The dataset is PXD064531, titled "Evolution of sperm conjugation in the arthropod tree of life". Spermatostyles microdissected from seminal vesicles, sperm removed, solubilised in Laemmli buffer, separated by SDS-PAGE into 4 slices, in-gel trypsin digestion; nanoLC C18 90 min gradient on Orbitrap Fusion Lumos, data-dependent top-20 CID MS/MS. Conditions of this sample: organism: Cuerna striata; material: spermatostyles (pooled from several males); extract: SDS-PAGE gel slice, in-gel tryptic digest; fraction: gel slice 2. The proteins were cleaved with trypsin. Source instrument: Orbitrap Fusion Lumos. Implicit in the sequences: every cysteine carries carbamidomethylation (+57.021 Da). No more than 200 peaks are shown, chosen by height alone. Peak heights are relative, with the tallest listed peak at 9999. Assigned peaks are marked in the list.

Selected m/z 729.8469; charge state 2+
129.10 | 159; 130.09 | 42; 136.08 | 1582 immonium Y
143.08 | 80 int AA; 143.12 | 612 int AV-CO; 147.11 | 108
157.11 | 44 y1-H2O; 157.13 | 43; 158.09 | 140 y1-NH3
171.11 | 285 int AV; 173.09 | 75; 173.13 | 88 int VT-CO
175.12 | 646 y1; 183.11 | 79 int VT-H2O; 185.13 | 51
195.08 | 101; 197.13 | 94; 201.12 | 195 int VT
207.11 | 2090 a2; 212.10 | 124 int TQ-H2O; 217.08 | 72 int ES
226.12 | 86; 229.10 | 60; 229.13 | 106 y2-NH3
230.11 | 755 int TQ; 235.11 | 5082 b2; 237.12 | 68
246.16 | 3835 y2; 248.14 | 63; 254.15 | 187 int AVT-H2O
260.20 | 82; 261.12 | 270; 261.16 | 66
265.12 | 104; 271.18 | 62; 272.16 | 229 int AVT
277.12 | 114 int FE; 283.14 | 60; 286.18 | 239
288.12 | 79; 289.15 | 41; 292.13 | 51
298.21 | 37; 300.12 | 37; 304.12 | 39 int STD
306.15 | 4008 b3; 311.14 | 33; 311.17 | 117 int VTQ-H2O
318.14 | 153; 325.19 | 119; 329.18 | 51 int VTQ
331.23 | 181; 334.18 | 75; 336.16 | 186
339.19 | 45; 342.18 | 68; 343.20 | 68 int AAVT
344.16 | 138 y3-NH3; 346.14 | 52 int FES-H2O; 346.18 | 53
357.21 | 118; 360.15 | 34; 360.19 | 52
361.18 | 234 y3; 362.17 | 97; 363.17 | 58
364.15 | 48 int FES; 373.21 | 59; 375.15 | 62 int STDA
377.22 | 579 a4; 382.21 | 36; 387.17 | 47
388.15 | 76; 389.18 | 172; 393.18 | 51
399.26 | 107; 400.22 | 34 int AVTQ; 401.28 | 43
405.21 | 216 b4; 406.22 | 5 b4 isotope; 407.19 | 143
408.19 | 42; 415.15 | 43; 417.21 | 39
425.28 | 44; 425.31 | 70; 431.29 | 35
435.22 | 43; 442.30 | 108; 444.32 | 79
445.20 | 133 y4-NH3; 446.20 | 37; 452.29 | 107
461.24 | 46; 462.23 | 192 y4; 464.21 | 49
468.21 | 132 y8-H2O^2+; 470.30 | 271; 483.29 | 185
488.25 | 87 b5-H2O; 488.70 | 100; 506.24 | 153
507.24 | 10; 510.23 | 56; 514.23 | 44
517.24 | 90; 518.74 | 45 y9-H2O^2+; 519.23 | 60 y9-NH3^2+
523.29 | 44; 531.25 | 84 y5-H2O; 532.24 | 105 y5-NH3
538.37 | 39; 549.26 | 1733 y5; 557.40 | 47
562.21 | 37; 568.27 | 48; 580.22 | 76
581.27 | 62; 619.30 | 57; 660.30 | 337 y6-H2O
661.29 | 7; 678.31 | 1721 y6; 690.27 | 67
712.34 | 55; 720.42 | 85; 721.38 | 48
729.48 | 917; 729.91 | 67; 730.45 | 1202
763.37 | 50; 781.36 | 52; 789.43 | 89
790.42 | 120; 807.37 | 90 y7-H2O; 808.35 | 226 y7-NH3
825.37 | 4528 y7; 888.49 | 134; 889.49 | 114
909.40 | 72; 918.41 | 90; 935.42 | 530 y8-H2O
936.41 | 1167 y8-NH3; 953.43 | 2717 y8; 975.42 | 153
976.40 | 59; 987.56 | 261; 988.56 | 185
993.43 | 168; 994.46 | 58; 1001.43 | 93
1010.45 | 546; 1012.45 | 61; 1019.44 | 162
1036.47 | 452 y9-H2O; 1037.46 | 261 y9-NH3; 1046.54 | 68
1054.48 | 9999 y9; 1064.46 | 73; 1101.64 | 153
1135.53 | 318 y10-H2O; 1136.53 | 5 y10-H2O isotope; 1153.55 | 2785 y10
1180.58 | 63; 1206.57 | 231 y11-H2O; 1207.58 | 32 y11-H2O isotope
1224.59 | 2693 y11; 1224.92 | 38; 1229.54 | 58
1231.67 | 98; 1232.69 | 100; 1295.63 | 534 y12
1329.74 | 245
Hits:
* YAAVTQFESTDAR - 99%
PTMs: none; Chemical formula: C63H95N17O23; Monoisotopic mass: 1457.6787 Da; Precursor error: +0.4 ppm; Explained intensity: 82%; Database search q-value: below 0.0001; Observed mass: 1457.679 Da; Stretches of unproven order: none